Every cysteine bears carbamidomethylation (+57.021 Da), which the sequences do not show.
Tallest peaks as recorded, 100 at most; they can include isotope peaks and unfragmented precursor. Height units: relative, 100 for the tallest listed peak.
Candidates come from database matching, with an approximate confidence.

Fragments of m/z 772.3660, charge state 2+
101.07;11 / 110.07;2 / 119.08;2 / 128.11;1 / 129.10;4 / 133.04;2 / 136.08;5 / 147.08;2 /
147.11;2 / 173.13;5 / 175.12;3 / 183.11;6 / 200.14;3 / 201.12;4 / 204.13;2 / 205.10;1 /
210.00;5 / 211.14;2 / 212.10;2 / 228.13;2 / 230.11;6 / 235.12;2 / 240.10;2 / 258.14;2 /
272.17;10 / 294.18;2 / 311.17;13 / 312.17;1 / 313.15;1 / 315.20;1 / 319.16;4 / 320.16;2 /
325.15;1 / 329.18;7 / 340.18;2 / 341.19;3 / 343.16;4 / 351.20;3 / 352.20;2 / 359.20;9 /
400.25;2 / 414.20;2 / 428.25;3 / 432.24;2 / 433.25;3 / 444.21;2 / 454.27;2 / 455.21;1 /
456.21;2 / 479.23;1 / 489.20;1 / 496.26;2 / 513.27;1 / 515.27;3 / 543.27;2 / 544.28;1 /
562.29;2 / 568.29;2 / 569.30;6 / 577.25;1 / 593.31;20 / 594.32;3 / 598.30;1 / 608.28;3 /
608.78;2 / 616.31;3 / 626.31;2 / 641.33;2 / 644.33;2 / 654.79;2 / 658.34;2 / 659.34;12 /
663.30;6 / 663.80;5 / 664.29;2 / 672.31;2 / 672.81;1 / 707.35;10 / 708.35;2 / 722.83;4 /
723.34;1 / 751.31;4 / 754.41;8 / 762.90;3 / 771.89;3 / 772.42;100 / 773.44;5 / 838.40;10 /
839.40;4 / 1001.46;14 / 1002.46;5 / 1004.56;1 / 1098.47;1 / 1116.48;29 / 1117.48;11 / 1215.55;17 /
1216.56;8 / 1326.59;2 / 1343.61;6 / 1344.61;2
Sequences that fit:
1. VTQVDYMNPHSPR, probability 0.99
Formula: C66H102N20O21S | Monoisotopic mass: 1542.7249 Da | Backbone bonds with an ion: 12 of 12 | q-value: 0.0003 | Protein: Uncharacterized protein LOC116303199 (LOC116303199, A0A6P8IQL5) | Residues: 254-266 | Neutral mass: 1542.717 Da
Ions assigned:
- 101.07: Imm-Q
- 110.07: Imm-H
- 136.08: Imm-Y
- 173.13: a2
- 175.12: y1
- 183.11: b2-H2O
- 200.14: int(QV-CO)
- 201.12: b2
- 212.10: int(NP)
- 228.13: int(QV)
- 230.11: int(TQ)
- 235.12: int(PH)
- 272.17: y2
- 311.17: b3-H2O
- 312.17: b3-H2O isotope
- 329.18: b3
- 341.19: y3-H2O
- 343.16: int(QVD)
- 359.20: y3
- 400.25: a4
- 428.25: b4
- 444.21: int(TQVD)
- 479.23: y4-NH3
- 496.26: y4
- 543.27: b5
- 593.31: y5
- 594.32: y5 isotope
- 608.28: y10^2+
- 608.78: y10^2+ isotope
- 663.30: y11-H2O^2+
- 663.80: y11-H2O^2+ isotope
- 672.31: y11^2+
- 672.81: y11^2+ isotope
- 707.35: y6
- 708.35: y6 isotope
- 722.83: y12^2+
- 723.34: y12^2+ isotope
- 838.40: y7
- 839.40: y7 isotope
- 1001.46: y8
- 1002.46: y8 isotope
- 1098.47: y9-H2O
- 1116.48: y9
- 1117.48: y9 isotope
- 1215.55: y10
- 1216.56: y10 isotope
- 1326.59: y11-NH3
- 1343.61: y11
- 1344.61: y11 isotope

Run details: Sample source (organism): Actinia fragacea. Proteins were subjected to digestion with trypsin. Spectra were acquired on Q Exactive HF.